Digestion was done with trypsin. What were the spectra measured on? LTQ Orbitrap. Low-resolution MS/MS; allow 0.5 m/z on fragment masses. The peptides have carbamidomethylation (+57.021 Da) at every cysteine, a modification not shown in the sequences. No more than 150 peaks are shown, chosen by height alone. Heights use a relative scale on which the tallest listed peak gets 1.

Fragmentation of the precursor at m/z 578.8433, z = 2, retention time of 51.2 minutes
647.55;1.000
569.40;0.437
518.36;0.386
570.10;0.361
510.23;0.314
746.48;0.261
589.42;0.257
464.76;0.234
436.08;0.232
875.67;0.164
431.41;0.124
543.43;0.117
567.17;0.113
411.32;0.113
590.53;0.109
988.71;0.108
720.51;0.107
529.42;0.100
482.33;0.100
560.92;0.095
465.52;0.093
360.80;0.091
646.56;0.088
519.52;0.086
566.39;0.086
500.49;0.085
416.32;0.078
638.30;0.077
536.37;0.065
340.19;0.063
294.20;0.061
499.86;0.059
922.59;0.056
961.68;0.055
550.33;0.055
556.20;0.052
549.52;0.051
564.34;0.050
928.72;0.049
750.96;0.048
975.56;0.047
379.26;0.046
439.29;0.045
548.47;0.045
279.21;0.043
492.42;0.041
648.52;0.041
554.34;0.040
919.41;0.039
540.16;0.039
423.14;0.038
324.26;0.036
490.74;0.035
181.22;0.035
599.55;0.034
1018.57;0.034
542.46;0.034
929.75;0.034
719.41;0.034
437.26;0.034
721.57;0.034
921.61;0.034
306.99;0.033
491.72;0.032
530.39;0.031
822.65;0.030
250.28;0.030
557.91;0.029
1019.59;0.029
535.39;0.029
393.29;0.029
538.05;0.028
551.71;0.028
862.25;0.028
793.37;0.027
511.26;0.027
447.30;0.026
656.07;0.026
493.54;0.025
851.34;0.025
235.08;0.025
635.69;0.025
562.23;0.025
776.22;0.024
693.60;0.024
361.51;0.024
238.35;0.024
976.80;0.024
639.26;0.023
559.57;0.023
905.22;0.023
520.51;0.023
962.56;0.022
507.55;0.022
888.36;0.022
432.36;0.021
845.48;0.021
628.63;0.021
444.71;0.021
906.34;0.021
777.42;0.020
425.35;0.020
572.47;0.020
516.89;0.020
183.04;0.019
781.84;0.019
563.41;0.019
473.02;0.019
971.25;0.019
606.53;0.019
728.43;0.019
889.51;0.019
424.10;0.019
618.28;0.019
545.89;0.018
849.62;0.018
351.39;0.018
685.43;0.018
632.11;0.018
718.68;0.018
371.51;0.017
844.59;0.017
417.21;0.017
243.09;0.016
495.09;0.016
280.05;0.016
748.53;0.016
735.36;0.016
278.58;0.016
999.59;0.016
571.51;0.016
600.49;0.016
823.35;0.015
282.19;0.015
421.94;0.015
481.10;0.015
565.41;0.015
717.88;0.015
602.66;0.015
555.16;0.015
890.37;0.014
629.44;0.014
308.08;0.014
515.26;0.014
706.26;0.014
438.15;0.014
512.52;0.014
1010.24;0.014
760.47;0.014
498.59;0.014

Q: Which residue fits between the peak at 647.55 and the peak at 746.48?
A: They sit 98.93 apart, and that matches valine (V) (residue mass 99.07).

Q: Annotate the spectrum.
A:
| m/z | ion |
|---|---|
| 181.22 | y1+ |
| 238.35 | y2+ |
| 647.55 | y6+ |
| 746.48 | y7+ |
| 875.67 | y8+ |
| 988.71 | y9+ |
| 543.43 | y10++ |
| 411.32 | b4+ |
| 510.23 | b5+ |
| 393.29 | b4-H2O+ |
| 492.42 | b5-H2O+ |
| 589.42 | b6-H2O+ |
| 482.33 | a5+ |
| 569.40 | precursor-H2O++ |
| 511.26 | b5+ iso1 |
| 590.53 | b6-H2O+ iso1 |
| 648.52 | y6+ iso1 |

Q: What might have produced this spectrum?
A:
* APLEVPQALGR[Label:13C(6)] | firm